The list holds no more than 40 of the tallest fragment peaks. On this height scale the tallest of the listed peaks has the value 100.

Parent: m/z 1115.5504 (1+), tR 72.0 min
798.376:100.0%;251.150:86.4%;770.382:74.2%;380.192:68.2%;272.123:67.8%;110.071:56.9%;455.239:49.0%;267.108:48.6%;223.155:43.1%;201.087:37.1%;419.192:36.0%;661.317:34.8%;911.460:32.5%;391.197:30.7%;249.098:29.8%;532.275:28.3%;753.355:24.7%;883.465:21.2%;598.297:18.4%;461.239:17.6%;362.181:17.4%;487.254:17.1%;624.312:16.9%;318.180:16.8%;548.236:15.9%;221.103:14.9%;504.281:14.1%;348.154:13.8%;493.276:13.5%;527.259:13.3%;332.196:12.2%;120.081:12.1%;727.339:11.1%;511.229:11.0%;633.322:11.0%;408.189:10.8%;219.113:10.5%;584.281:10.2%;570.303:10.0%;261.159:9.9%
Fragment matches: imm(H) = 110.07; imm(F) = 120.08; b2 = 201.09; internal-AF = 219.11; internal-HL-CO = 223.16; internal-EH-H2O = 249.10; internal-HL = 251.15; internal-FL = 261.16; internal-EH = 267.11; b3 = 272.12; y2 = 318.18; internal-AFL = 332.20; internal-EAF = 348.15; internal-LEH-H2O = 362.18; internal-LEH = 380.19; a4 = 391.20; b4 = 419.19; y3 = 455.24; internal-EAFL = 461.24; internal-LEHL = 493.28; a5 = 504.28; internal-FLEH = 527.26; b5 = 532.28; y4 = 584.28; a6 = 633.32; b6 = 661.32; a7 = 770.38; b7 = 798.38; a8 = 883.47; b8 = 911.46
Candidate: AEAFLEHLW [99%]
Modified residues: none; Chemical formula: C54H74N12O14; Error: -1.5 ppm; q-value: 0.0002; Neutral mass: 1114.543 Da; Residues whose order the peaks leave open: A1-E2

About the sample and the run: The sample derives from Homo sapiens. Keep in mind that nobody digested this sample with a protease before measuring it. The peptides were measured on Orbitrap Fusion Lumos.